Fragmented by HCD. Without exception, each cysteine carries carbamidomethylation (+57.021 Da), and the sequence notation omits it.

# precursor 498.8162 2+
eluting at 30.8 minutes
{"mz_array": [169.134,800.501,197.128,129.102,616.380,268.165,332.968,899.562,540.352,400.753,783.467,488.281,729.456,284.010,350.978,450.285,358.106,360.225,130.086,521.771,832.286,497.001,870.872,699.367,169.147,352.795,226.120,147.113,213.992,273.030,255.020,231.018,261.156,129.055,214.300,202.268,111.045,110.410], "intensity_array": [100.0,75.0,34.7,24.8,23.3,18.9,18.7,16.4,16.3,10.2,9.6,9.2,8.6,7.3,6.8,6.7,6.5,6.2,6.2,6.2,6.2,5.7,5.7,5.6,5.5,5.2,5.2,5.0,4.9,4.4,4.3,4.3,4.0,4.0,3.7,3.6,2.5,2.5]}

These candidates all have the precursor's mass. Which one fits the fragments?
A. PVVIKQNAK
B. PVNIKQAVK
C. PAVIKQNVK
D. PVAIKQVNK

Best fit: D
Looking at matched b and y ions, we get 6 for A, 6 for B, 8 for C and 12 for D.

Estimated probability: 0.99
Matched peaks: 147.113 = y1, 261.156 = y2, 360.225 = y3, 488.281 = y4, 616.380 = y5, 729.456 = y6, 800.501 = y7, 400.753 = y7++, 899.562 = y8, 450.285 = y8++, 197.128 = b2, 268.165 = b3, 129.102 = y1-H2O, 130.086 = y1-NH3, 783.467 = y7-NH3, 169.134 = a2